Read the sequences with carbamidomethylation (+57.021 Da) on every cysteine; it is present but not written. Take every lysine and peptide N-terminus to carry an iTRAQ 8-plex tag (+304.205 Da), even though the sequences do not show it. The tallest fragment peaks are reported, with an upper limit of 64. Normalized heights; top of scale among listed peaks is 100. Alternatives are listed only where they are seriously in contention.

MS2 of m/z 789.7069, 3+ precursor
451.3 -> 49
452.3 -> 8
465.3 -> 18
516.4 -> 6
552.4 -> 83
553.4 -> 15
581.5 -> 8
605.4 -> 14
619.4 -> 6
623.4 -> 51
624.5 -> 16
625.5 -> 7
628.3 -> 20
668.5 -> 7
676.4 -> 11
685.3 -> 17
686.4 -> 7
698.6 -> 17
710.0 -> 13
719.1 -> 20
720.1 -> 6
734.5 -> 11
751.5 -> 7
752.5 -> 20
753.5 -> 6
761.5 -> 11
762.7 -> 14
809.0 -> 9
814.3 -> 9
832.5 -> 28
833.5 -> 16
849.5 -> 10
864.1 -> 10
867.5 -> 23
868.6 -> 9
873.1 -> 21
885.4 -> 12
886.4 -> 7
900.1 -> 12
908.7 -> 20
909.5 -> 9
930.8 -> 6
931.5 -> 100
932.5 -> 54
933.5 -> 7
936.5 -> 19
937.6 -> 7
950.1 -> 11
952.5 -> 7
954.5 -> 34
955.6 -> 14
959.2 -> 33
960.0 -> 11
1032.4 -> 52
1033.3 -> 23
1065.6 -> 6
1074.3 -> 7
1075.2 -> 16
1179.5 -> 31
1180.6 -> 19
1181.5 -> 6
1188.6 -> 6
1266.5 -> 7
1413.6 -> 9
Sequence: CYGFVTM(+15.99)SM(+15.99)SDEATK
Confidence: very strong, 99%
Modifications: oxidation on M7 and oxidation on M9
Molecular formula: C86[13C]14H159N23[15N]2O34S3
Precursor mass error: -2.7 ppm
Source protein: Scaffold attachment factor B2 (Safb2, A0A8I6AJV7)
Location: 494-508
Neutral mass: 2366.099 Da
Stretches of unproven order: none
Ions assigned: 451.3 is y1; 452.3 is y1 isotope; 465.3 is b1; 552.4 is y2; 553.4 is y2 isotope; 581.5 is b7-H2O 2+; 605.4 is y3-H2O; 623.4 is y3; 624.5 is y3 isotope; 628.3 is b2; 668.5 is y9 2+; 685.3 is b3; 686.4 is b3 isotope; 698.6 is b9-H2O 2+; 710.0 is y10-H2O 2+; 719.1 is y10 2+; 734.5 is y4-H2O; 752.5 is y4; 753.5 is y4 isotope; 814.3 is b4-H2O; 832.5 is b4; 833.5 is b4 isotope; 849.5 is y5-H2O; 867.5 is y5; 868.6 is y5 isotope; 873.1 is b12 2+; 908.7 is b13 2+; 931.5 is b5; 932.5 is b5 isotope; 936.5 is y6-H2O; 950.1 is b14-H2O 2+; 954.5 is y6; 955.6 is y6 isotope; 959.2 is b14 2+; 1032.4 is b6; 1033.3 is b6 isotope; 1179.5 is b7; 1180.6 is b7 isotope; 1188.6 is y8; 1266.5 is b8; 1413.6 is b9

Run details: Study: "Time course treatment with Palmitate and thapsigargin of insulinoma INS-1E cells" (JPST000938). Biological source: Rattus rattus. Recorded for this sample: material: INS-1E insulinoma cells; strain: INS-1E. The protein sample was treated with trypsin for digestion. MS instrument: LTQ Orbitrap Velos | fragmentation: CID. Fragment m/z values are accurate only to about 0.5.